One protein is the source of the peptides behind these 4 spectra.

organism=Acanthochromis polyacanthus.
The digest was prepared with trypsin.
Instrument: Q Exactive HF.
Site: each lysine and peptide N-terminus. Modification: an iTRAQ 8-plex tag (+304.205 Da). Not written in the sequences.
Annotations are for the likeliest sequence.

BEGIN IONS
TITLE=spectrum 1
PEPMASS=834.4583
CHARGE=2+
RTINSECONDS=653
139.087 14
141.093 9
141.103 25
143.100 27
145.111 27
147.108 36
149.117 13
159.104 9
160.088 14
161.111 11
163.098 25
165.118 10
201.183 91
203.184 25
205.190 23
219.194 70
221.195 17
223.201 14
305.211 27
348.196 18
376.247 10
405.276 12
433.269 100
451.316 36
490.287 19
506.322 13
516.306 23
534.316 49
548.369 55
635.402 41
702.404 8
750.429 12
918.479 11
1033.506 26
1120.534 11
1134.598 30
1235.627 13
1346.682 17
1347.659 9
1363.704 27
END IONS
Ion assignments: intact tag = 305.21 | a1 = 405.28 | b1 = 433.27 | y1 = 451.32 | a2 = 506.32 | b2-H2O = 516.31 | b2 = 534.32 | y2 = 548.37 | y3 = 635.40 | b4 = 702.40 | y4 = 750.43 | b6 = 918.48 | b7 = 1033.51 | b8 = 1120.53 | y8 = 1134.60 | y9 = 1235.63
Peptide candidates:
1. QTPATDDSPK, probability 99%

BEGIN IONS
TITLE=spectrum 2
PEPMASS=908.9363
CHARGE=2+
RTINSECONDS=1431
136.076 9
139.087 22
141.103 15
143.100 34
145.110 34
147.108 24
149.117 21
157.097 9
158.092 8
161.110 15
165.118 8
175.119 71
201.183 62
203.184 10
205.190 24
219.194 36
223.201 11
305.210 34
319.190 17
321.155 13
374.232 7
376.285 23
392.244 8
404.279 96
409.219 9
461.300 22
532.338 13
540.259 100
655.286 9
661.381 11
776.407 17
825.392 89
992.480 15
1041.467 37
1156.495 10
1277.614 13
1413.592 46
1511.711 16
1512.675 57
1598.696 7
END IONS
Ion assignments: imm Y = 136.08 | y1-NH3 = 158.09 | y1 = 175.12 | intact tag = 305.21 | y2-NH3 = 321.16 | a1 = 376.29 | b1 = 404.28 | y3 = 409.22 | b2 = 461.30 | b3 = 532.34 | y4 = 540.26 | y5 = 655.29 | b4 = 661.38 | b5 = 776.41 | y7 = 825.39 | b7 = 992.48 | y9 = 1041.47 | y10 = 1156.50 | b10 = 1277.61 | y13 = 1413.59
Peptide candidates:
1. VGAEDTDGIDMAYR, probability 99%

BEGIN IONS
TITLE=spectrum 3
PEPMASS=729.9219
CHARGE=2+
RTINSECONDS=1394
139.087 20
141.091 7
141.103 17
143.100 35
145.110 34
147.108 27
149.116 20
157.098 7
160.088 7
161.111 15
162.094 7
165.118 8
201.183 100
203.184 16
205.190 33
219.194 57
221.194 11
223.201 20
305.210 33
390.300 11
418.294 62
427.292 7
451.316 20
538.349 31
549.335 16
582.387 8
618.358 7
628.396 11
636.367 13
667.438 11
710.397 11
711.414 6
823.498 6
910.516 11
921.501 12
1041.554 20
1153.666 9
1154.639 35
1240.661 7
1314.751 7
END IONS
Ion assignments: intact tag = 305.21 | a1 = 390.30 | b1 = 418.29 | y1 = 451.32 | y2 = 538.35 | b2 = 549.34 | b3-H2O = 618.36 | b3 = 636.37 | y4 = 710.40 | y6 = 910.52 | b6 = 921.50 | y7 = 1041.55
Peptide candidates:
1. IMSLGDSK, probability 99%

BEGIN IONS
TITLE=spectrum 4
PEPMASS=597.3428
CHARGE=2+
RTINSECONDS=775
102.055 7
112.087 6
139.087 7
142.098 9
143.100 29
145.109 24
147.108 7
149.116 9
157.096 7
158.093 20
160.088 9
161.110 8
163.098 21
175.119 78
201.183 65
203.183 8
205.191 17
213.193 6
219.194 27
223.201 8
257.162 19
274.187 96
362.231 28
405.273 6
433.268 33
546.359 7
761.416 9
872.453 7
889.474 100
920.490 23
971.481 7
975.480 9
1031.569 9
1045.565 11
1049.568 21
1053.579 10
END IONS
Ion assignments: imm E = 102.06 | imm R-NH3 = 112.09 | y1-NH3 = 158.09 | y1 = 175.12 | y2-NH3 = 257.16 | y2 = 274.19 | b1 = 362.23 | a2 = 405.27 | b2 = 433.27 | b3 = 546.36 | y7 = 761.42 | b7 = 920.49
Peptide candidates:
1. GALSTGEVR, probability 99%

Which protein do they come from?
Alanine--tRNA ligase (AARS, A0A3Q1FTP4).

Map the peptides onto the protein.
VGAEDTDGIDMAYR (283-296), IMSLGDSK (397-404), QTPATDDSPK (477-486), GALSTGEVR (642-650).

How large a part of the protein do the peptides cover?
Of 966 residues, they cover 41 (4%).